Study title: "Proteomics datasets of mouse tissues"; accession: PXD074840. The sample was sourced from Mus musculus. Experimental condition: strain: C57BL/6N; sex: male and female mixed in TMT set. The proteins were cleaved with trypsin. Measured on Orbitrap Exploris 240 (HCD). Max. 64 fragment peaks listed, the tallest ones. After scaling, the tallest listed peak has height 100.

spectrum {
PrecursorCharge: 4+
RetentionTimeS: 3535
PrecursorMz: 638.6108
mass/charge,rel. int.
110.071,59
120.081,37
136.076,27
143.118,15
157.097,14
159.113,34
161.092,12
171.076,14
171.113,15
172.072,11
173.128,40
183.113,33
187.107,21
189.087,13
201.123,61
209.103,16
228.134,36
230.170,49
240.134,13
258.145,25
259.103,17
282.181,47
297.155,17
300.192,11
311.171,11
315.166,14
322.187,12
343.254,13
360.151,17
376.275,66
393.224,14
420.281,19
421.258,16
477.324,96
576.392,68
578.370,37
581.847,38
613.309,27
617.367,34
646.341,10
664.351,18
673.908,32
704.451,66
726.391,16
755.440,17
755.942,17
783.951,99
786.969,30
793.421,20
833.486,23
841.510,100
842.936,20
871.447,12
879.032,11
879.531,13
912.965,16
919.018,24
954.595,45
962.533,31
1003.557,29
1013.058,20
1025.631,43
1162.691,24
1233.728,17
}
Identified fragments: y(1) +K(tmt) (376.275) | y(2) +T (477.324) | y(3) +V (576.392) | y(4) +Q (704.451) | y(5) +H (841.510) | y(5)(2+) (421.258) | y(6) +I (954.595) | y(7) +A (1025.631) | y(8) +H (1162.691) | y(8)(2+) (581.847) | y(9) +A (1233.728) | y(9)(2+) (617.367) | y(10)(2+) +L (673.908) | y(11)(2+) +Y (755.440) | y(12)(2+) +G (783.951) | y(13)(2+) +V (833.486) | y(15)(2+) +GN (919.018) | y(16)(2+) +S (962.533) | y(17)(2+) +T (1013.058) | b(2) +IS (201.123) | b(3) +V (300.192) | b(2)-18 (183.113) | b(3)-18 (282.181) | a(2) (173.128) | int VA-28 (143.118) | int GV (157.097) | int SV-28 (159.113) | int TS-28 (161.092) | int TS-18 (171.076) | int VA (171.113) | int GN (172.072) | int SV (187.107) | int TS (189.087) | int AH (209.103) | int QV (228.134) | int SVA-18 (240.134) | int SVA (258.145) | int SGN (259.103) | int SVAG (315.166) | int LAH (322.187) | int TSGN (360.151) | int LAHA (393.224) | imm H (110.071) | imm Y (136.076) | tag ion (230.170) | y(11)(2+) isotope (755.942)
Potential peptides:
1) ISVAGVTSGNVGYLAHAIHQVTK(tmt)	0.99
Mods: a TMT 6/10/11-plex tag on K23
Elemental formula: C111[13C]4H188N31[15N]O33
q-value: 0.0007
Protein: Aspartate aminotransferase, mitochondrial (Got2, P05202)
Taxon: Mus musculus
Observed mass: 2550.414 Da